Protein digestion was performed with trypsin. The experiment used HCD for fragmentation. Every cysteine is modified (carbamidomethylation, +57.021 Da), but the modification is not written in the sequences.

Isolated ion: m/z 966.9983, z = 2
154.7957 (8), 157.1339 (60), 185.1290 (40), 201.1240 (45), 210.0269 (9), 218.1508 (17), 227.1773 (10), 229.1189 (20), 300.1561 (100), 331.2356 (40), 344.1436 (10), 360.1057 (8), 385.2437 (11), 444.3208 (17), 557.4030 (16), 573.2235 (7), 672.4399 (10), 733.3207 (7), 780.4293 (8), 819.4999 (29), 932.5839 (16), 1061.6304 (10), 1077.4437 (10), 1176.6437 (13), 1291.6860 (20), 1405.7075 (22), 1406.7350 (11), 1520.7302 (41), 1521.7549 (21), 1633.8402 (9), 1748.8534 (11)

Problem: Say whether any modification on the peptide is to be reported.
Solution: No, there is none to report.

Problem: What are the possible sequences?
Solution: AIDIDNDDELFDLILAK
How sure: high
Competing matches: -

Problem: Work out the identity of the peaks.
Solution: y2 218.1508, y3 331.2356, y4 444.3208, y5 557.4030, y6 672.4399, y7 819.4999, y8 932.5839, y9 1061.6304, y10 1176.6437, y11 1291.6860, y12 1405.7075, y13 1520.7302, y14 1633.8402, y15 1748.8534, b2 185.1290, b3 300.1561, y2-NH3 201.1240, a2 157.1339, int LI 227.1773, int ID 229.1189, int DID 344.1436, int DDE 360.1057

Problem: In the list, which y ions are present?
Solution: y2, y3, y4, y5, y6, y7, y8, y9, y10, y11, y12, y13, y14 and y15.

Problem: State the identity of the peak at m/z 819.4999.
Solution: At m/z 819.4999 the ion is y7, which denotes the last 7 residues (FDLILAK), charge 1+.